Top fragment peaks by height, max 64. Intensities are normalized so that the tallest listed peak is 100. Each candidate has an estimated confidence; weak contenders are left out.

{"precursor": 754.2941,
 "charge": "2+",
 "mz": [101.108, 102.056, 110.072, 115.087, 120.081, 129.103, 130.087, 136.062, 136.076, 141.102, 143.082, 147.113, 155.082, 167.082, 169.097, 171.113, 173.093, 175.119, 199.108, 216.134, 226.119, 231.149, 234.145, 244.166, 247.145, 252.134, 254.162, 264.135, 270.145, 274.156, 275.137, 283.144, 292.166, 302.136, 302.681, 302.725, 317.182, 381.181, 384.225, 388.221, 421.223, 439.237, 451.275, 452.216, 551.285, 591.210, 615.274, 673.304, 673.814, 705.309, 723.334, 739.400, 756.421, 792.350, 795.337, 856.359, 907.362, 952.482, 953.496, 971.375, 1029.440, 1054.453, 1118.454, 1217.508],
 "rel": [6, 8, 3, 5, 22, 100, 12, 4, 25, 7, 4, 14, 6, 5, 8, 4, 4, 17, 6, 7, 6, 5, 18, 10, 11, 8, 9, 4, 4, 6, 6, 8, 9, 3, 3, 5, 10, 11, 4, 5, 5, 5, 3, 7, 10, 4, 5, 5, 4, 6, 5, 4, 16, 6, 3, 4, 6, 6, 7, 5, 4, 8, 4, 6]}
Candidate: KYFDS(ph)GDYAM(ox)SK (99%)
Mods: phosphorylation on S5 and oxidation on M10 | Molecular formula: C63H91N14O25PS | Explained intensity: 56% | Bonds covered: 6 of 11 | Protein: mRNA stability protein (NCU03860, Q7RW74) | Measured neutral mass: 1506.574 Da | Order not fixed by the main ion series: K1-Y2, D4-Y8
Fragment ions: 129.103 (y1-18), 136.076 (immonium Y), 120.081 (immonium F), 234.145 (y2), 147.113 (y1), 130.087 (y1-17), 381.181 (y3), 551.285 (y5-64), 317.182 (y3-64), 292.166 (b2), 216.134 (y2-18), 452.216 (y4), 101.108 (a1), 274.156 (b2-18), 275.137 (b2-17), 705.309 (precursor-98^2), 388.221 (y4-64), 971.375 (y9-98), 421.223 (b3-18), 723.334 (y7-64), 439.237 (b3), 1029.440 (b9-98), 1118.454 (y10-98), 856.359 (y8-98), 795.337 (b7-98)

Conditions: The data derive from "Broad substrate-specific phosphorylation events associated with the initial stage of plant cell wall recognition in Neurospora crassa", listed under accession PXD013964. The sample is from Neurospora crassa. Experimental condition: strain: FGSC 2489; genotype: wild type; medium: Vogel's salts, pre-grown on 2% sucrose; treatment: cellobiose; dose: 0.5%; time: 2 minute; extract: IMAC phosphopeptide enrichment. Digested with trypsin. The peptides were measured on Q Exactive.